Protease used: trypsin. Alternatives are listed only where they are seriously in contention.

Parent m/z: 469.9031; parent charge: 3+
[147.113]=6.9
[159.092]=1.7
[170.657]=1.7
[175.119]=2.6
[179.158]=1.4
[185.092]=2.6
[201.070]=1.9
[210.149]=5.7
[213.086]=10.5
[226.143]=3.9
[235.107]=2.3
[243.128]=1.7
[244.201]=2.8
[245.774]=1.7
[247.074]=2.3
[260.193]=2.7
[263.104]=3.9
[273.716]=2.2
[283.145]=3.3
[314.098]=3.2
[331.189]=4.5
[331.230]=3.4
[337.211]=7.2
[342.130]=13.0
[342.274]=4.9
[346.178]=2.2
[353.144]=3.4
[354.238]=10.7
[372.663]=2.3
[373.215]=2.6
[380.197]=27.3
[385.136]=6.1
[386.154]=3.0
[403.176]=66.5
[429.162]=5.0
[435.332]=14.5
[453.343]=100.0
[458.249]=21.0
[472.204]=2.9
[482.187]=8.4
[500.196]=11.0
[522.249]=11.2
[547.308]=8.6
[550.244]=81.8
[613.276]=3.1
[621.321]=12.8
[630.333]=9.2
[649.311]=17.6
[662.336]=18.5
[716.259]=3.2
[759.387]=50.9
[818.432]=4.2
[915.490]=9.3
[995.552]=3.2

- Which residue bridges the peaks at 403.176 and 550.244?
  A residue mass of 147.068, that of phenylalanine (F), matches the observed gap of 147.068.

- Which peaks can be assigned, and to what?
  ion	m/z
y1	147.113
y2	260.193
y3	331.230
y5	547.308
y6	662.336
y7	759.387
y7^2	380.197
b3	403.176
b4	550.244
b5	649.311
a4	522.249
a5	621.321
internal PD-CO	185.092
internal PD	213.086
internal DF-CO	235.107
internal MD	247.074
internal DF	263.104
internal PDE	342.130
internal PDES	429.162
internal PDESA	500.196

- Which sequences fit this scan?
  RMDFVPDESAIK (prob. 0.99)

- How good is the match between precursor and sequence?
  Compared with the calculated m/z (469.9027), the error amounts to +0.8 ppm.

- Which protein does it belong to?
  Small ribosomal subunit protein eS17z (RPS17A, P49205), residues 81 to 92 (other genes whose proteins hold it: 3).

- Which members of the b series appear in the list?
  b3, b4 and b5.

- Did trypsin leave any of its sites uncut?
  1, namely after R1.